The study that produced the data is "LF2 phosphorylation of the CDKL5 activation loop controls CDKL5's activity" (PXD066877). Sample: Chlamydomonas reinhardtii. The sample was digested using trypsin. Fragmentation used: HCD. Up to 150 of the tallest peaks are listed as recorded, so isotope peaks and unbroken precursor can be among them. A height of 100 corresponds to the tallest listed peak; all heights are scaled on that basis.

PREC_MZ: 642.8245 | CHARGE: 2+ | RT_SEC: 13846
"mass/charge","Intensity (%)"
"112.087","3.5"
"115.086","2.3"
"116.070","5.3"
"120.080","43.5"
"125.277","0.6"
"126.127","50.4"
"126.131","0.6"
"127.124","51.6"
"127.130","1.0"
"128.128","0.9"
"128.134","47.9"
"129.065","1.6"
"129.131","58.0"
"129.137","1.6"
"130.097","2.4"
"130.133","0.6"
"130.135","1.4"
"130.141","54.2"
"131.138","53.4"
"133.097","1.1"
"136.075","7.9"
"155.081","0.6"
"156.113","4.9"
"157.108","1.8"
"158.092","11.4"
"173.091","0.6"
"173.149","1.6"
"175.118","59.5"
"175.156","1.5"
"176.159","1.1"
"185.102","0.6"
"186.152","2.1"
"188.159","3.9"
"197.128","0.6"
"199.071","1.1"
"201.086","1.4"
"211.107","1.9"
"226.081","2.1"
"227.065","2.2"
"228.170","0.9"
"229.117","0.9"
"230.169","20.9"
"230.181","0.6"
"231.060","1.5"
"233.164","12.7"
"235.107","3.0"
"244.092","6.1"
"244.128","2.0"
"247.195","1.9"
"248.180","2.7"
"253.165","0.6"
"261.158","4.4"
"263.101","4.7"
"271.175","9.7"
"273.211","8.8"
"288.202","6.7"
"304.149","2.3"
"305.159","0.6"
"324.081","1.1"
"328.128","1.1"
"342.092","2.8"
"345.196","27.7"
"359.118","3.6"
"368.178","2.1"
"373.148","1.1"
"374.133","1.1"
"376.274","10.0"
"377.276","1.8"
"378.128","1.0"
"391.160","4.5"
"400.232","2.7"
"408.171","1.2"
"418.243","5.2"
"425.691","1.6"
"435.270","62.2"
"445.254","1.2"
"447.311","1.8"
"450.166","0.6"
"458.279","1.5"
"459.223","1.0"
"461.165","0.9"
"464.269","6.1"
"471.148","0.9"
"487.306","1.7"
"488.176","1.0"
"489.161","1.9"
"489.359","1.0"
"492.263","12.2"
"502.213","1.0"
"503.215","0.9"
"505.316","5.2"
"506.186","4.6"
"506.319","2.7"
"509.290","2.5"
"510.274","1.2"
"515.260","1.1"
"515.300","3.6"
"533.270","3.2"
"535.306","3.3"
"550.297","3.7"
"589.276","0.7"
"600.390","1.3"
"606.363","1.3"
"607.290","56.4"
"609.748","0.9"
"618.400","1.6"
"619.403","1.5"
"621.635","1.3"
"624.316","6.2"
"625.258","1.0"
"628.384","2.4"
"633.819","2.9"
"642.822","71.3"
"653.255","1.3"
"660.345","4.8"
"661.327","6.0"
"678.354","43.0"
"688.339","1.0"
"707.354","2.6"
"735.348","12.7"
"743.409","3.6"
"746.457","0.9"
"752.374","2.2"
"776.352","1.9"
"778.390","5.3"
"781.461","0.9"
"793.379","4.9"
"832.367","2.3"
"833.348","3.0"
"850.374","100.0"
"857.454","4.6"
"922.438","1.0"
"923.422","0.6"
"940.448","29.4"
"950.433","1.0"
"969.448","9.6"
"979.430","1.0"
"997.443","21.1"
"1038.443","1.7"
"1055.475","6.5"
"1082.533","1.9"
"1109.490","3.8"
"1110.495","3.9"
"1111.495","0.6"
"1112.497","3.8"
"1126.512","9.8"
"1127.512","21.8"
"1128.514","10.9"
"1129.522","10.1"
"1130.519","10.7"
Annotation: y_1 = 175.12; y_2 = 288.20; y_3 = 435.27; y_4 = 550.30; y_5 = 678.35; y_6 = 793.38; y_7 = 940.45; b_1 = 345.20; b_2 = 492.26; b_3 = 607.29; b_4 = 735.35; b_5 = 850.37; b_6 = 997.44; y_1-H2O = 157.11; y_1-NH3 = 158.09; y_2-NH3 = 271.18; y_3-NH3 = 418.24; y_4-NH3 = 533.27; y_5-H2O = 660.35; y_5-NH3 = 661.33; y_6-NH3 = 776.35; y_7-H2O = 922.44; y_7-NH3 = 923.42; b_3-H2O = 589.28; b_5-H2O = 832.37; b_5-NH3 = 833.35; b_6-H2O = 979.43; a_2 = 464.27; a_4 = 707.35; a_6 = 969.45; parent-H2O 2+ = 633.82; parent 2+ = 642.82; internal-FI-CO = 233.16; internal-FD-CO = 235.11; internal-DQ = 244.09; internal-FI = 261.16; internal-FD = 263.10; internal-DQD = 359.12; internal-FDQ = 391.16; internal-FDQD = 506.19; imm(R-NH3) = 112.09; imm(F) = 120.08; whole tag = 230.17; tag reporter = 126.13; tag reporter = 126.13; tag reporter = 127.12; tag reporter = 127.13; tag reporter = 128.13; tag reporter = 128.13; tag reporter = 129.13; tag reporter = 129.14; tag reporter = 130.13; tag reporter = 130.14; tag reporter = 130.14; tag reporter = 131.14
Shortlist:
1) (tmt)-DFDQDFIR, probability 0.99
Calculated monoisotopic mass: 1283.6349 Da | Precursor error: -0.4 ppm | Bond coverage: 7 of 7 | Measured neutral mass: 1283.634 Da | Order not shown by the fragments: none